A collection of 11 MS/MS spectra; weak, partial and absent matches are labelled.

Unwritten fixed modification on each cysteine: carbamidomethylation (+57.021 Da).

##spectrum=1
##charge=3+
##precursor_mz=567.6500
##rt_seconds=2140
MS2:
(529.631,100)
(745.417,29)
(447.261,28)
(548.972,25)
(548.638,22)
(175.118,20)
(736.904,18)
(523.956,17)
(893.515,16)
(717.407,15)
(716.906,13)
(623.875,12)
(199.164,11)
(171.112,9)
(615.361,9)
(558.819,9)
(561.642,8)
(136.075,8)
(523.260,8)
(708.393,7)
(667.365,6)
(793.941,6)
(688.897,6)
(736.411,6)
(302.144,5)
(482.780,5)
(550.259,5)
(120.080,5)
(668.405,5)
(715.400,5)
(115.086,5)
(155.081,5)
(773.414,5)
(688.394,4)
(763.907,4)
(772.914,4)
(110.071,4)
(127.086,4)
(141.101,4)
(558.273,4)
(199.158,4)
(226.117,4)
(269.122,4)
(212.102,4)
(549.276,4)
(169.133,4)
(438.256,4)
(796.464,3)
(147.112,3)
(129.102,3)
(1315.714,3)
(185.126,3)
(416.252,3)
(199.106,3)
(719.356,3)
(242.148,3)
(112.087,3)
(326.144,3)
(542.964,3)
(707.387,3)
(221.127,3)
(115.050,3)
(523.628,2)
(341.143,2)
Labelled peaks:
y1+: 175.118
y12++: 623.875
y13++: 688.394
y14++: 716.906
y15++: 745.417
y16++: 793.941
y16+++: 529.631
y17+++: 548.638
b2+: 115.050
b3+: 212.102
b4+: 269.122
b5+: 326.144
b17++: 763.907
y11-NH3++: 558.819
y12-NH3++: 615.361
y14-NH3++: 708.393
y15-H2O++: 736.411
y15-NH3++: 736.904
b7-H2O+: 550.259
precursor-H2O+++: 561.642
int GPA: 226.117
int AGL: 242.148
int PGGE: 341.143
Imm-R-NH3: 112.087
y17+++ isotope: 548.972
y13++ isotope: 688.897
y14++ isotope: 717.407
Peptide candidates:
- GGPGGELPRGPAGLGPRR (90%)
Elemental formula: C72H121N27O21
Protein's organism: Homo sapiens

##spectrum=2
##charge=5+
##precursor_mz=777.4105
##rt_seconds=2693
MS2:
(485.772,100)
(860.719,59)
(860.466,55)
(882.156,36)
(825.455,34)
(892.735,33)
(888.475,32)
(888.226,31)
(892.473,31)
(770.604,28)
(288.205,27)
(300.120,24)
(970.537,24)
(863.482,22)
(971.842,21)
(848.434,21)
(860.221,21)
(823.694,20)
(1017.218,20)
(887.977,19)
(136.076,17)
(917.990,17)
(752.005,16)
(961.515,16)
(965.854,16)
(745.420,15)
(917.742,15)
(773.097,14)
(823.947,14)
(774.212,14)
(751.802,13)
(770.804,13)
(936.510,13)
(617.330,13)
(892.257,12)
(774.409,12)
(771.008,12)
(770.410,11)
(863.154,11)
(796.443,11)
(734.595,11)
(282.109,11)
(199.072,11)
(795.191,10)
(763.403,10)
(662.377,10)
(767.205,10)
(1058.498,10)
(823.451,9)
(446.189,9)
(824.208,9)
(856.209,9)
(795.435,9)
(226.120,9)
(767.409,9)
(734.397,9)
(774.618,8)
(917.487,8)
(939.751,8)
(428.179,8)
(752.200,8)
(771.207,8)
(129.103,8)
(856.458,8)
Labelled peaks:
y2+: 288.205
y5+: 617.330
y6+: 745.420
y8+: 970.537
y8++: 485.772
y20+++: 796.443
y21+++: 825.455
y22+++: 863.154
y23+++: 882.156
y24+++: 936.510
b4+: 446.189
b26+++: 971.842
y7-NH3+: 856.458
b2-H2O+: 199.072
b3-H2O+: 300.120
b4-H2O+: 428.179
b10-H2O+: 1058.498
Imm-Y: 136.076
y22+++ isotope: 863.482
Peptide candidates:
- [Acetyl]-SSTQFNKGPSYGLSAEVKNRLLSKYDPQKEAELR (90%)
Elemental formula: C170H272N48O56
Protein's organism: Homo sapiens

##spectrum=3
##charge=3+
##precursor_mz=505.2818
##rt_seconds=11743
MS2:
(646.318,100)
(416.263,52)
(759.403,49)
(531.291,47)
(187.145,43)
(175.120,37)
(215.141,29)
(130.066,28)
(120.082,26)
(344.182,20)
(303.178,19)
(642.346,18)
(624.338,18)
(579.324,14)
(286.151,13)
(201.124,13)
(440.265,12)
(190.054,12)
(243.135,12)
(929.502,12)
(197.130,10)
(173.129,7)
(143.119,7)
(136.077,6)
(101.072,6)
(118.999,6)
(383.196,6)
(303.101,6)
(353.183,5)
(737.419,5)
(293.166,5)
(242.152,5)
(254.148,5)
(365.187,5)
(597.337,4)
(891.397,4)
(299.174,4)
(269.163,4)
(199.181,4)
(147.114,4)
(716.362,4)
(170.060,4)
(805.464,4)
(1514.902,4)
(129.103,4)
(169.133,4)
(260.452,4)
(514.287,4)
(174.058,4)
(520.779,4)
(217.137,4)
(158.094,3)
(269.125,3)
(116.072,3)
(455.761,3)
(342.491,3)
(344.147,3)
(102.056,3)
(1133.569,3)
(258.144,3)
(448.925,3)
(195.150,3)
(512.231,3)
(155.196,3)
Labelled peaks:
y1+: 175.120
y2+: 303.178
y3+: 416.263
y4+: 531.291
y5+: 646.318
y6+: 759.403
y8+: 929.502
b2+: 215.141
b3+: 344.182
b6+: 642.346
y1-NH3+: 158.094
y2-NH3+: 286.151
y9-NH3++: 520.779
b2-H2O+: 197.130
b6-H2O+: 624.338
b7-H2O+: 737.419
a2+: 187.145
int LQ: 242.152
int LE: 243.135
int LQG: 299.174
int IN[Deamidated]D: 344.147
Imm-Q: 101.072
Imm-E: 102.056
Peptide candidates:
- TLELQGLIN[Deamidated]DLQR (99%)
Elemental formula: C65H112N18O23
Protein's organism: Homo sapiens

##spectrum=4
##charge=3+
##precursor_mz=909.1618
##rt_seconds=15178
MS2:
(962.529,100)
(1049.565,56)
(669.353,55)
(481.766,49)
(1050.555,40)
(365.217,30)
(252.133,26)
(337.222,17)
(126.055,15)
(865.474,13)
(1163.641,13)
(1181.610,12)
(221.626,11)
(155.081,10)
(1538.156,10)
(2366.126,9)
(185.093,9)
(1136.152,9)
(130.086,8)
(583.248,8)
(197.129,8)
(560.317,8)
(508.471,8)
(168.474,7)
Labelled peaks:
y7+: 669.353
y9+: 865.474
y10+: 962.529
y10++: 481.766
y11+: 1049.565
b2+: 155.081
b3+: 252.133
b4+: 365.217
y1-NH3+: 130.086
a4+: 337.222
int SP: 185.093
int PV: 197.129
Peptide candidates:
- GPPLPPPPPLPECLTISPPVPSGPPSK (90%)
Elemental formula: C127H201N29O35S
Protein's organism: Homo sapiens

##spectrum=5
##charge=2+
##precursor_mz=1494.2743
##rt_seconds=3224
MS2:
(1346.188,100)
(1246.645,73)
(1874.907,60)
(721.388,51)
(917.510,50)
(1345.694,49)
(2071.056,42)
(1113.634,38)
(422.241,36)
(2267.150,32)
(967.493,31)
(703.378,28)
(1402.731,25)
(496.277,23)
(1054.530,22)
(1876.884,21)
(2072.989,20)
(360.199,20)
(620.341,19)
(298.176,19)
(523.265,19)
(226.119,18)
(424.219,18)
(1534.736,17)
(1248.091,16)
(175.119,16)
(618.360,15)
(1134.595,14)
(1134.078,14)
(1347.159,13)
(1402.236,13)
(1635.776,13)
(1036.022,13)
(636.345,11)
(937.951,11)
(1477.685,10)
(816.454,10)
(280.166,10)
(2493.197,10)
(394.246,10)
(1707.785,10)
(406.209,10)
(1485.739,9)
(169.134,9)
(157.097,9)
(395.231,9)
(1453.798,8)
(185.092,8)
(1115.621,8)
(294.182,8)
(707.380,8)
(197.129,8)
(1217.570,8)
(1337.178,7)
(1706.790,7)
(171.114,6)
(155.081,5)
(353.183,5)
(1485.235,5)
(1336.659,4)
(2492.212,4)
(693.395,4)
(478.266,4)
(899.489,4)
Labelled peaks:
y1+: 175.119
y3+: 360.199
y4+: 523.265
y5+: 636.345
y6+: 707.380
y8+: 967.493
y9+: 1054.530
y12+: 1477.685
y13+: 1534.736
y14+: 1635.776
y15+: 1706.790
y17+: 1874.907
y17++: 937.951
y19+: 2071.056
y19++: 1036.022
y21+: 2267.150
y21++: 1134.078
y24++: 1246.645
y26++: 1345.694
y27++: 1402.236
b2+: 185.092
b3+: 298.176
b4+: 395.231
b5+: 496.277
b8+: 721.388
b10+: 917.510
b12+: 1113.634
b16+: 1453.798
y26-H2O++: 1336.659
y26-NH3++: 1337.178
b3-H2O+: 280.166
b5-H2O+: 478.266
b8-H2O+: 703.378
b10-H2O+: 899.489
a2+: 157.097
a8+: 693.395
precursor-H2O++: 1485.235
precursor-NH3++: 1485.739
int PG: 155.081
int PV-CO: 169.134
int PV: 197.129
int PGA: 226.119
int PVP: 294.182
int PTPG: 353.183
int PGAPV: 422.241
int PTPGA: 424.219
y26++ isotope: 1346.188
y27++ isotope: 1402.731
y15+ isotope: 1707.785
Peptide candidates:
- SPLPTPGAPVPVPAATGPYYSPYALYGQR (99%)
Elemental formula: C141H207N33O39
Protein's organism: Homo sapiens

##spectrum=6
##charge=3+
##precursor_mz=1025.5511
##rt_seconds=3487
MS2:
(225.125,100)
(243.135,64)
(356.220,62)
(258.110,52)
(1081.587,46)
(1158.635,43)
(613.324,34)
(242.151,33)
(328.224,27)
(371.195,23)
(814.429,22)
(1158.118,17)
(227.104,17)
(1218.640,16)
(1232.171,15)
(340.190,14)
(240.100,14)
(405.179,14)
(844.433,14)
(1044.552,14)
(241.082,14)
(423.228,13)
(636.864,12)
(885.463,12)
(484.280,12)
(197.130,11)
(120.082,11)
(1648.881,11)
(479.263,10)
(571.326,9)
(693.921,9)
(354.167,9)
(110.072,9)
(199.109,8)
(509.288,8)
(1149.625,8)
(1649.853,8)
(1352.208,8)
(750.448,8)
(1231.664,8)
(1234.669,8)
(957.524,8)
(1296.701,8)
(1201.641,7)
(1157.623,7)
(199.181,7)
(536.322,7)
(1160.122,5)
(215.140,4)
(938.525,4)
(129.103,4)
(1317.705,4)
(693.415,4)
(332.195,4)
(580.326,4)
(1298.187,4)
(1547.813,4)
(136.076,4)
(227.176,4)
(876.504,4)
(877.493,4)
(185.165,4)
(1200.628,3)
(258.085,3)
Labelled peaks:
y3+: 332.195
y4+: 479.263
y7+: 814.429
y8+: 885.463
y10+: 1081.587
y11+: 1218.640
y12+: 1317.705
y14+: 1547.813
y22++: 1231.664
b2+: 243.135
b3+: 356.220
b4+: 484.280
b5+: 613.324
b10+: 1200.628
y1-H2O+: 129.103
y21-NH3++: 1149.625
b2-H2O+: 225.125
a2+: 215.140
a3+: 328.224
int PV: 197.130
int PT: 199.109
int II-CO: 199.181
int PE: 227.104
int II: 227.176
int QE-H2O: 240.100
int IQ: 242.151
int QE: 258.110
int PEI: 340.190
int IQE: 371.195
int QEF: 405.179
Imm-H: 110.072
Imm-F: 120.082
y22++ isotope: 1232.171
Peptide candidates:
- [Acetyl]-SIIQEFPEITILTTEVHPVAPTHFGQK (99%)
Elemental formula: C142H220N34O42
Protein's organism: Homo sapiens

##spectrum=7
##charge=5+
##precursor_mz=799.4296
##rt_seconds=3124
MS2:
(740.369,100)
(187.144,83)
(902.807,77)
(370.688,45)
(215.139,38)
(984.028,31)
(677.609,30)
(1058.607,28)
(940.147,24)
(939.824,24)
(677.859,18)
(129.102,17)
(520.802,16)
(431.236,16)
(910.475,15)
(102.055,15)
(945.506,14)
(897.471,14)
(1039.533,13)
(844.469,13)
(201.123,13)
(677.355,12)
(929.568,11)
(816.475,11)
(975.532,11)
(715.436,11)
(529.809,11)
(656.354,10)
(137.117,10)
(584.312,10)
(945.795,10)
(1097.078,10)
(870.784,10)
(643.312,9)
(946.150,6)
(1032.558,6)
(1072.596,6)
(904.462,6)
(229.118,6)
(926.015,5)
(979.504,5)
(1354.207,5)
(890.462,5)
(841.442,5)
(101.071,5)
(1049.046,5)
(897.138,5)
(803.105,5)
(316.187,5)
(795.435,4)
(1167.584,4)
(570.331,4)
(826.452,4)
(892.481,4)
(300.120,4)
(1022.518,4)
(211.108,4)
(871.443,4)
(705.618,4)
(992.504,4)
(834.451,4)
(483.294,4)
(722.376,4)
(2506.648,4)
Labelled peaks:
y3+: 431.236
y5+: 643.312
y6+: 740.369
y6++: 370.688
y8+: 910.475
y9+: 1039.533
y10++: 584.312
y14++: 826.452
y16++: 926.015
y17++: 975.532
y18++: 1032.558
y19++: 1097.078
y21+++: 803.105
y22+++: 841.442
y24+++: 902.807
b2+: 215.139
b3+: 316.187
b7+: 715.436
b8+: 816.475
b9+: 929.568
b10+: 1058.607
b10++: 529.809
b5-H2O+: 483.294
b10-H2O++: 520.802
b11-H2O++: 570.331
a2+: 187.144
int EV-CO: 201.123
int EV-H2O: 211.108
int EV: 229.118
int PSD: 300.120
Imm-Q: 101.071
Imm-E: 102.055
Peptide candidates:
- TLTGKTITLEVEPSDTIENVKAKIQDKEGIPPDQQR via the M+1 peak (80%)
- TLTGKTITLEVEPSDTIEN[Deamidated]VKAKIQDKEGIPPDQQR (10%)
Either deamidation, or the instrument picked a heavier isotope.

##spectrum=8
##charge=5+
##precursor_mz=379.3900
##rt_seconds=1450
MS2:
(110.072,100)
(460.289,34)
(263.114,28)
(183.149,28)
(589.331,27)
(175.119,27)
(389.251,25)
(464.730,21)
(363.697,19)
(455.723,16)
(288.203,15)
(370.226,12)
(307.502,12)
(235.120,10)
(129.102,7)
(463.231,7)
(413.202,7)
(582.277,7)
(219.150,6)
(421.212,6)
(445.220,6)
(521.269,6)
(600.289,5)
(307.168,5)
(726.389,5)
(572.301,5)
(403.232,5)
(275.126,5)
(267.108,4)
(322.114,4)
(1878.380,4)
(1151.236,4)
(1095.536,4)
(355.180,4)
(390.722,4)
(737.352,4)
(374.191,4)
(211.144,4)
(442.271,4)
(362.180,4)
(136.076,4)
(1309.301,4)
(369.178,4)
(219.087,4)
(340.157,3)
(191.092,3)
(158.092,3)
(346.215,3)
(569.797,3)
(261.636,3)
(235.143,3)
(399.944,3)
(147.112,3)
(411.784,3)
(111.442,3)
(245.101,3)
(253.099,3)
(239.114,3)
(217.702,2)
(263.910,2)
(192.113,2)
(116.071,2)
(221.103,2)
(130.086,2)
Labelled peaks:
y1+: 175.119
y2+: 288.203
y3+: 389.251
y4+: 460.289
y5+: 589.331
y6+: 726.389
y6++: 363.697
y7++: 421.212
y8++: 464.730
y9++: 521.269
y10++: 569.797
y1-NH3+: 158.092
y5-NH3+: 572.301
y8-H2O++: 455.723
b2-H2O+: 263.114
b3-H2O+: 362.180
b4-H2O+: 463.231
b5-H2O+: 600.289
b6-H2O+: 737.352
b6-H2O++: 369.178
a1+: 116.071
int PL-CO: 183.149
int PL: 211.144
int TH-H2O: 221.103
int HP: 235.120
int TH: 239.114
int HE: 267.108
int HH: 275.126
int PLSD: 413.202
Imm-H: 110.072
Peptide candidates:
- [Acetyl]-THVTHHPLSDHEATLR (45%)
- [Acetyl]-THVTHHPISDHEATLR (45%)
I/L variants: identical fragment masses.

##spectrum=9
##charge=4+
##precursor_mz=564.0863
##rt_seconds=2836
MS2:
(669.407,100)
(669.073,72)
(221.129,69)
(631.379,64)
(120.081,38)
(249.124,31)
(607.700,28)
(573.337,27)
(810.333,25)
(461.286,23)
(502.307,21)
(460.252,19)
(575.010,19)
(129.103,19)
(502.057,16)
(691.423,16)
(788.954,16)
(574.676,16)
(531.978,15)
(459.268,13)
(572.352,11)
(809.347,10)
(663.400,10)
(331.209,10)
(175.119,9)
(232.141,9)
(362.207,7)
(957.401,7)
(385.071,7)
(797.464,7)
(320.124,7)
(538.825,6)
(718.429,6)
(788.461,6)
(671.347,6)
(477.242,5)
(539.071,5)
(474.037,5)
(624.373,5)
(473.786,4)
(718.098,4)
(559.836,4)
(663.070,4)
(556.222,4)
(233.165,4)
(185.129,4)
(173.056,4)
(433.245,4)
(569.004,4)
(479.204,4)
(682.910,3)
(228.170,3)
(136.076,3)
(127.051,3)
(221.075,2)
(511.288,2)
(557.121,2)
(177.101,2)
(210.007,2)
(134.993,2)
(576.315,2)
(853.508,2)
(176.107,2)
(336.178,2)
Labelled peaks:
y1+: 175.119
y5+: 573.337
y12++: 691.423
y12+++: 461.286
y14++: 797.464
y14+++: 531.978
y15+++: 574.676
y16+++: 607.700
y17+++: 631.379
y17++++: 473.786
y18+++: 669.073
y18++++: 502.057
y19+++: 718.098
y19++++: 538.825
b2+: 249.124
b3+: 362.207
b4+: 433.245
y12-NH3++: 682.910
y14-H2O++: 788.461
y14-NH3++: 788.954
a2+: 221.129
int DG: 173.056
int LA: 185.129
int VK: 228.170
Imm-F: 120.081
y17++++ isotope: 474.037
y18++++ isotope: 502.307
y19++++ isotope: 539.071
y15+++ isotope: 575.010
y18+++ isotope: 669.407
y19+++ isotope: 718.429
Peptide candidates:
- TFLAVKPDGVQRRLVGEIVR (90%)
Elemental formula: C101H173N31O27
Protein's organism: Homo sapiens

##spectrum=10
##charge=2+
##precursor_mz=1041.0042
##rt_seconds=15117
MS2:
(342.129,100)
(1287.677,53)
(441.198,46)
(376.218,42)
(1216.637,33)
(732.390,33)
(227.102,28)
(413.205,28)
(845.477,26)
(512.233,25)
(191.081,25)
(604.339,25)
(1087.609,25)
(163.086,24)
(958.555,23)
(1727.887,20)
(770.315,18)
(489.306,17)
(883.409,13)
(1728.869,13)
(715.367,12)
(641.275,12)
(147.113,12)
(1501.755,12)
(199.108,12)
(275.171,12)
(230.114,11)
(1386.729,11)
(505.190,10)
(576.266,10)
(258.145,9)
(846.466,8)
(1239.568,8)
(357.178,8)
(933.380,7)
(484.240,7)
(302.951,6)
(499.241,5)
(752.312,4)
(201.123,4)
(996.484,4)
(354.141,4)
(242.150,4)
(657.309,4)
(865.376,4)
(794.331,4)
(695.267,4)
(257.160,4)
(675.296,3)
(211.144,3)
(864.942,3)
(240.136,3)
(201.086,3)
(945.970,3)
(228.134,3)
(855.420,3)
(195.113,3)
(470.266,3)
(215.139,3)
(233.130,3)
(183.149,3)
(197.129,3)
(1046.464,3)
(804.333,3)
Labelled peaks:
y1+: 147.113
y2+: 275.171
y3+: 376.218
y4+: 489.306
y5+: 604.339
y6+: 732.390
y7+: 845.477
y8+: 958.555
y9+: 1087.609
y10+: 1216.637
y11+: 1287.677
y12+: 1386.729
y13+: 1501.755
y15+: 1727.887
y16++: 945.970
b1+: 191.081
b2+: 354.141
b5+: 695.267
b6+: 794.331
b7+: 865.376
y2-H2O+: 257.160
y2-NH3+: 258.145
y6-NH3+: 715.367
y15-H2O++: 855.420
a1+: 163.086
int IT-H2O: 197.129
int PE-CO: 199.108
int AE: 201.086
int IT: 215.139
int PE: 227.102
int TQ: 230.114
int IQ: 242.150
int PED: 342.129
int IQD: 357.178
int PEDV: 441.198
int YPED: 505.190
int PEDVA: 512.233
int PEDVAE: 641.275
Peptide candidates:
- [Carbamyl]-FYPEDVAEELIQDITQK (99%)
Elemental formula: C93H141N21O33
Protein's organism: Homo sapiens

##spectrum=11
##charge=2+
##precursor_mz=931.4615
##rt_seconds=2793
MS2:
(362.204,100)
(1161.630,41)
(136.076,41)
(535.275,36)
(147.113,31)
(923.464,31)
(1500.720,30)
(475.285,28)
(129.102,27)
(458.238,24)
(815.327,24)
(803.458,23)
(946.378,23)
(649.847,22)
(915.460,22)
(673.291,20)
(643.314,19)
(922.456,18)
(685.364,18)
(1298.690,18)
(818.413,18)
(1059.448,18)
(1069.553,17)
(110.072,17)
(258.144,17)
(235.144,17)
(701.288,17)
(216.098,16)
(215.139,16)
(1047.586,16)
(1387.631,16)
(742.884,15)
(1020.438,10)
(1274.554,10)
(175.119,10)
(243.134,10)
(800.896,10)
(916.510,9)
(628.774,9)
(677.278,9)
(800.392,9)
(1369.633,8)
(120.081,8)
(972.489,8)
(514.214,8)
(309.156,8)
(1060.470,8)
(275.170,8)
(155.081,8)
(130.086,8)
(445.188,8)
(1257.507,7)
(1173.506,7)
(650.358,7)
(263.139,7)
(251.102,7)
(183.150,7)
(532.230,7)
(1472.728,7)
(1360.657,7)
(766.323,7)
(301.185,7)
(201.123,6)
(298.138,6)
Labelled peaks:
y1+: 147.113
y2+: 275.170
y3+: 362.204
y4+: 475.285
y7+: 803.458
y9+: 1047.586
y10+: 1161.630
y11+: 1298.690
y11++: 649.847
y12++: 685.364
y13++: 742.884
y14++: 800.392
b2+: 263.139
b6+: 701.288
b7+: 815.327
b8+: 946.378
b9+: 1059.448
b10+: 1173.506
b11+: 1274.554
b12+: 1387.631
b13+: 1500.720
y1-H2O+: 129.102
y1-NH3+: 130.086
y2-NH3+: 258.144
b11-NH3+: 1257.507
b11-H2O++: 628.774
b12-H2O+: 1369.633
a2+: 235.144
a6+: 673.291
a13+: 1472.728
precursor-H2O++: 922.456
int IS: 201.123
int TL: 215.139
int NT: 216.098
Imm-H: 110.072
Imm-Y: 136.076
y14++ isotope: 800.896
Peptide candidates:
- VYDDAHNMLNTLISQK (99%)
Elemental formula: C80H128N22O27S
Protein's organism: Homo sapiens

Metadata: The sample was obtained from Homo sapiens. Digestion of the proteins employed trypsin. Precursors were fragmented using HCD.